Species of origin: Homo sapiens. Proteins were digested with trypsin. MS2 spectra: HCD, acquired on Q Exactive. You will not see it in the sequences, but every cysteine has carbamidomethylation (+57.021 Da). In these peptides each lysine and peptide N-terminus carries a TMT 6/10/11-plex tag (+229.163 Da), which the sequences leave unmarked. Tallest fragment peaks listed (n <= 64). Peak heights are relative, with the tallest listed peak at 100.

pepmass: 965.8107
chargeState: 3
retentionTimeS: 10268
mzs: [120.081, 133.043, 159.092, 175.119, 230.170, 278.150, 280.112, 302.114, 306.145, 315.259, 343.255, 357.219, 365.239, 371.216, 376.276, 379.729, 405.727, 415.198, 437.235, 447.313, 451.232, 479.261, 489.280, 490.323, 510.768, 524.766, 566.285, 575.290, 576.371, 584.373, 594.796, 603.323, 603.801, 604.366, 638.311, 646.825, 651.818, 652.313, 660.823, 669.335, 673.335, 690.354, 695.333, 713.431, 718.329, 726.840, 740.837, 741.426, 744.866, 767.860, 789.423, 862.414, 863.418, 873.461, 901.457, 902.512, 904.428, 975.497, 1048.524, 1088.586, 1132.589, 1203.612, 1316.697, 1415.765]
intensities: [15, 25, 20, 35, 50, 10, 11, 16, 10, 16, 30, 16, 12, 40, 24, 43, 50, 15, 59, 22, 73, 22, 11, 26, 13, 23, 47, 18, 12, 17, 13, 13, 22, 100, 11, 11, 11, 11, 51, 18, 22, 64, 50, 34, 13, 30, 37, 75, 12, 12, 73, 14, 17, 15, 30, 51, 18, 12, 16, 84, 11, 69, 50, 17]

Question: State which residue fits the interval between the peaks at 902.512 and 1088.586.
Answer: A gap of 186.074 fits tryptophan (W), residue mass 186.079.

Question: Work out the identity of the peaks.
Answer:
m/z 120.081: imm F
m/z 133.043: imm C(cam)
m/z 159.092: imm W
m/z 175.119: y1
m/z 230.170: tag ion
m/z 302.114: internal-DW
m/z 306.145: internal-FTG
m/z 315.259: a1
m/z 343.255: b1
m/z 371.216: b4^2+
m/z 415.198: internal-IDW
m/z 451.232: b5^2+
m/z 489.280: y4
m/z 490.323: b2
m/z 524.766: b6^2+
m/z 566.285: b7-H2O^2+
m/z 575.290: b7^2+
m/z 576.371: a3
m/z 594.796: b8-H2O^2+
m/z 603.323: y5
m/z 603.801: b8^2+
m/z 604.366: b3
m/z 651.818: b9-H2O^2+
m/z 652.313: b9-NH3^2+
m/z 660.823: b9^2+
m/z 690.354: y6
m/z 713.431: a4
m/z 740.837: b10^2+
m/z 741.426: b4
m/z 789.423: y7
m/z 873.461: a5
m/z 901.457: b5
m/z 902.512: y8
m/z 904.428: b13^2+
m/z 1048.524: b6
m/z 1088.586: y9
m/z 1203.612: y10
m/z 1316.697: y11
m/z 1415.765: y12

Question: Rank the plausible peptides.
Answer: IFNHCFTGNCVIDWLVSNQSVR
Confidence: secure, 99%
Close rivals: -

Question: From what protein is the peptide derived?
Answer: Pleckstrin (PLEK, P08567), residues 151 to 172.

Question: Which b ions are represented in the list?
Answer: b1, b2, b3, b4, b5, b6, b7, b8, b9, b10 and b13.

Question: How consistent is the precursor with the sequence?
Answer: Computed m/z 965.8126, giving -1.9 ppm error.